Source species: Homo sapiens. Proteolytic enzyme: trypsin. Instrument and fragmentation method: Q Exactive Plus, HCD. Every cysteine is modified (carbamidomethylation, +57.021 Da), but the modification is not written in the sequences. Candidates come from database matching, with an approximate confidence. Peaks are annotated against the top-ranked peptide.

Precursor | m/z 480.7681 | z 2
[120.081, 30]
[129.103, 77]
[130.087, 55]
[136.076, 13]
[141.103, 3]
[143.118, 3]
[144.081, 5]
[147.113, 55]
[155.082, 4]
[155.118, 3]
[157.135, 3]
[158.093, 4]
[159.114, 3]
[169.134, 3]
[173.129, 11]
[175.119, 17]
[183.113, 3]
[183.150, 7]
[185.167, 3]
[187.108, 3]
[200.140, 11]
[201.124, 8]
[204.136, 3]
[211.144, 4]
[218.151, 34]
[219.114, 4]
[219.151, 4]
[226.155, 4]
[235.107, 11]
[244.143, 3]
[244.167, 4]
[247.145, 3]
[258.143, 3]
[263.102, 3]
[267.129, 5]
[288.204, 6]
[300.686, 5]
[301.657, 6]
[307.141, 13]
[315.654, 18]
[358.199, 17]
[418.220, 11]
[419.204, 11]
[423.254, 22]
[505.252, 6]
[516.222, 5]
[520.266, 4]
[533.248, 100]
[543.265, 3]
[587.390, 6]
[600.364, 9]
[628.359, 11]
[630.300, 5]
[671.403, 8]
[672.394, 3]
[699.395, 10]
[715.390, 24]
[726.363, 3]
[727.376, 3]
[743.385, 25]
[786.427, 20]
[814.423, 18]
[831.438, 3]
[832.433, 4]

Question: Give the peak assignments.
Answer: 147.11: y1+ +K, 218.15: y2+ +A, 423.25: y7++, 263.10: b2+ +N[+0.9840]F, 419.20: b3+ +R, 533.25: b4+ +N, 267.13: b4++, 630.30: b5+ +P, 315.65: b5++, 743.39: b6+ +L, 814.42: b7+ +A, 129.10: y1-H2O+, 130.09: y1-NH3+, 200.14: y2-H2O+, 201.12: y2-NH3+, 516.22: b4-NH3+, 307.14: b5-NH3++, 726.36: b6-NH3+, 235.11: a2+, 505.25: a4+, 715.39: a6+, 786.43: a7+, 183.15: int(PL-CO), 211.14: int(PL), 418.22: int(FRN), 120.08: imm(F)

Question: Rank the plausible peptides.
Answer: N[+0.9840]FRNPLAK
Estimated confidence: very high, 98%

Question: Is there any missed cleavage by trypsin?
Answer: The chain stayed uncut after R3, which makes 1.

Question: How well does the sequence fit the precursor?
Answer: Expected m/z 480.7667; deviation +2.9 ppm.

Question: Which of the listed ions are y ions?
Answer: y1, y2 and y7.

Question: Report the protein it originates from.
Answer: Alpha-enolase (ENO1, P06733), residues 427 to 434.